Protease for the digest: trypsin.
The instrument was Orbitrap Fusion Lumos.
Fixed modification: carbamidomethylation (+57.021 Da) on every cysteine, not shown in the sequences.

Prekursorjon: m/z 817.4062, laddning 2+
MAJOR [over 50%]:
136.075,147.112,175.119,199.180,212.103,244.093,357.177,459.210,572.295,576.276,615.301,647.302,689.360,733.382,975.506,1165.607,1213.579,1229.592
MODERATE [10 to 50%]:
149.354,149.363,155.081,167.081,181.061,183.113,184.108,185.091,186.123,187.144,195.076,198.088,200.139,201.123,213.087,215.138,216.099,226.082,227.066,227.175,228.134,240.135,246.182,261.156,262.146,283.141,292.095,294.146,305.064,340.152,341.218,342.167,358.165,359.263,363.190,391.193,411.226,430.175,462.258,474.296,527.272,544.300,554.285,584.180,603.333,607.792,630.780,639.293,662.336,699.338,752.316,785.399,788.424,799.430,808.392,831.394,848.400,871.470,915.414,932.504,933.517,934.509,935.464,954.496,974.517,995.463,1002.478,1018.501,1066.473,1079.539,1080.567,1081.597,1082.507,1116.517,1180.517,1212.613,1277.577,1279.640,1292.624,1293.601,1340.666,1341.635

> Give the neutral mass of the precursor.
1632.798 Da, calculated as (m/z − 1.00728) × 2.

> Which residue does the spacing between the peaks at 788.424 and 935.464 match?
A residue mass of 147.035, that of methionine (M) with oxidation, matches the observed gap of 147.040.

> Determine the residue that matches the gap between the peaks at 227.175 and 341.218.
The gap equals 114.043 and corresponds to asparagine (N), which has a residue mass of 114.043.

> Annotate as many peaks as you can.
175.119 is y1+ +R, 262.146 is y2+ +S, 391.193 is y3+ +E, 576.276 is y5+ +GQ, 689.360 is y6+ +L, 788.424 is y7+ +V, 935.464 is y8+ +M(ox), 1082.507 is y9+ +M(ox), 1293.601 is y11+ +PN, 647.302 is y11++, 227.175 is b2+ +LI, 341.218 is b3+ +N, 699.338 is b6+ +PNM(ox), 1018.501 is y9-CH4SO+, 1229.592 is y11-CH4SO+, 615.301 is y11-CH4SO++, 199.180 is a2+, 808.392 is precursor-H2O++

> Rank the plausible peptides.
LINPNM(ox)M(ox)VLGQESR - very strong, 99%

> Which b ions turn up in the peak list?
b2, b3 and b6.